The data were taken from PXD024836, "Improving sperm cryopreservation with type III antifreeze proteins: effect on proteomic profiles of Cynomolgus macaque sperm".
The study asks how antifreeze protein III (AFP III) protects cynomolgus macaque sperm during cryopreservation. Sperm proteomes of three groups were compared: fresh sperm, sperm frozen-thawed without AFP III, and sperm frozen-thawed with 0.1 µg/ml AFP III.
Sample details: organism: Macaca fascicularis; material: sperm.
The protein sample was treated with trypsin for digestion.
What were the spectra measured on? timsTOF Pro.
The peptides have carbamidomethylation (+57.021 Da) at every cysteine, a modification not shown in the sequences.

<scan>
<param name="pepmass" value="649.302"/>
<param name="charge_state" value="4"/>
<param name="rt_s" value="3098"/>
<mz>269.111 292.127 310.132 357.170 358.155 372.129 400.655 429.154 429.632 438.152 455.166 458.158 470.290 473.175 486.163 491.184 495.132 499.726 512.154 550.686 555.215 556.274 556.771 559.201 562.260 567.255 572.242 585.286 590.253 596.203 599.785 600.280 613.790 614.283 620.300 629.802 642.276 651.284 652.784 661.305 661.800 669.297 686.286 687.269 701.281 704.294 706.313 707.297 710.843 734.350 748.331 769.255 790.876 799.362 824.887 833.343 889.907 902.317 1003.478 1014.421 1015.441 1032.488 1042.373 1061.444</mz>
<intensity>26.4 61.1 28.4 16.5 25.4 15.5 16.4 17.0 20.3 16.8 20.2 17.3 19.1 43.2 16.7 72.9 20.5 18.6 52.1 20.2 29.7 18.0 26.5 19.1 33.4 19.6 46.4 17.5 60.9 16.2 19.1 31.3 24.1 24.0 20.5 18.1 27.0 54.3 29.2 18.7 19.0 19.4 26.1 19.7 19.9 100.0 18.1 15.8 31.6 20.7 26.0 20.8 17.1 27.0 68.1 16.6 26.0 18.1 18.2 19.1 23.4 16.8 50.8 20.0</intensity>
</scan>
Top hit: QCTTVNLEDLVVAHHEMGHIQY (fairly high, 90%)
Molecular formula: C111H172N32O36S2
Monoisotopic mass: 2593.2053 Da
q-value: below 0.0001
Order not shown by the fragments: Q1-T4, L7-E8, V12-H14, H15-E16, M17-I20, Q21-Y22
Peak labels:
y2-H2O	292.127
y2	310.132
int(NLE)	357.170
int(LED)	358.155
b3-H2O	372.129
int(HEMG)	455.166
b4-H2O	473.175
b4	491.184
a5	562.260
y9-H2O^2	567.255
b5-H2O	572.242
b5	590.253
y5-NH3	600.280
y11-NH3^2	652.784
y11^2	661.305
b6-H2O	686.286
b6-NH3	687.269
b6	704.294
y12^2	710.843
y6	748.331
b14^2	790.876
b7-H2O	799.362
y14^2	824.887
y8	1014.421
b9	1061.444